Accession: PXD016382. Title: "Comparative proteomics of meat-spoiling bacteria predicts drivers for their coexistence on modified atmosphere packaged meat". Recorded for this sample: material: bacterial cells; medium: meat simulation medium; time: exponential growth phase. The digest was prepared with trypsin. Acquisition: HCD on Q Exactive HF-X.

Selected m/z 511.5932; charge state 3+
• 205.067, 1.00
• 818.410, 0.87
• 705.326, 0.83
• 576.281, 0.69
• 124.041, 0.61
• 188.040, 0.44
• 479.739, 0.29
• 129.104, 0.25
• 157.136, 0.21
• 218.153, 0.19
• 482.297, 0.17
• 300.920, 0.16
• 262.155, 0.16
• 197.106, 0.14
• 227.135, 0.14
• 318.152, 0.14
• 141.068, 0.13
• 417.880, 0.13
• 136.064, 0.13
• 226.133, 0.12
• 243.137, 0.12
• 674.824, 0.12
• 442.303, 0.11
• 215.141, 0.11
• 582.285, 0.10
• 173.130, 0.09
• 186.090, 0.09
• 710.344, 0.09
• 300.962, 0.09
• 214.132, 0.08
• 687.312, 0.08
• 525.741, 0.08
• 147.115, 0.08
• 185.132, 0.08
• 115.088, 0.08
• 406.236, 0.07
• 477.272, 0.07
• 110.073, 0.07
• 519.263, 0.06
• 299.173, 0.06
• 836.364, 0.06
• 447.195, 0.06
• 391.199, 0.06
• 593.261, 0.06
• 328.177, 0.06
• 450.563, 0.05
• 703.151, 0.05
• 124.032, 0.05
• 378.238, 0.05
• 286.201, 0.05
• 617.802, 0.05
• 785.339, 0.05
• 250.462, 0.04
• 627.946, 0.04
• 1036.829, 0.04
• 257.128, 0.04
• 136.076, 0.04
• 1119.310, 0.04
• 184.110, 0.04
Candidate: LANAIHQAHEDDAK
Assignment confidence: fairly confident
Next best: none found
Mass error: +12.9 ppm; Backbone bonds with an ion: 7 of 13; Order not shown by the fragments: H6-D12
Assignments: {"imm. H": 110.073, "y1-H2O": 129.104, "y1": 147.115, "a2": 157.136, "b2": 185.132, "y2": 218.153, "b3": 299.173, "y9^2": 525.741, "y10^2": 582.285, "y11^2": 617.802, "y12^2": 674.824, "y13^2": 710.344}